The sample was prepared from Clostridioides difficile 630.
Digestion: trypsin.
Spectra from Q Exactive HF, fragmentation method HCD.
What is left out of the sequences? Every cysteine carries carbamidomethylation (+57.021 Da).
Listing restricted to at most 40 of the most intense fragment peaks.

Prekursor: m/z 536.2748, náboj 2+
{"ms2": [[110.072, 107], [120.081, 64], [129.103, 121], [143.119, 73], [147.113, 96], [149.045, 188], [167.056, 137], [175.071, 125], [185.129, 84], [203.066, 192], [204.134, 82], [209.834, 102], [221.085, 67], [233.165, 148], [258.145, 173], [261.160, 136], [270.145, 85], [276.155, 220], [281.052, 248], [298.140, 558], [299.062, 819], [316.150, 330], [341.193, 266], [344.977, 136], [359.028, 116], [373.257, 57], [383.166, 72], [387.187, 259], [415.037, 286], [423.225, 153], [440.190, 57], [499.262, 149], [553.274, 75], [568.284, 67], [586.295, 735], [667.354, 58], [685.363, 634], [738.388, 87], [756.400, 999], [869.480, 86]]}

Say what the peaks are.
y1+ +K = 147.113 | y2+ +G = 204.134 | y3+ +H = 341.193 | y5+ +GT = 499.262 | y6+ +S = 586.295 | y7+ +V = 685.363 | y8+ +A = 756.400 | y9+ +I = 869.480 | b2+ +N(+0.98)S = 203.066 | b3+ +I = 316.150 | b4+ +A = 387.187 | y1-H2O+ = 129.103 | y6-H2O+ = 568.284 | y7-H2O+ = 667.354 | y8-H2O+ = 738.388 | b3-H2O+ = 298.140 | a2+ = 175.071 | IA internal = 185.129 | AVS internal = 258.145 | SGTH internal = 383.166 | Imm-H = 110.072

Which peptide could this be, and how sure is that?
N(+0.98)SIAVSGTHGK
Estimated confidence: almost certain
Alternatives: none close

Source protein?
UDP-N-acetylmuramate--L-alanine ligase (murC, Q181B7), residues 103 to 113.

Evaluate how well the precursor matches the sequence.
Error in ppm: -0.6 (calculated m/z 536.2751).

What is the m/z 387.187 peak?
What appears at m/z 387.187 is b4+, namely the first 4 residues (NSIA), charge 1+.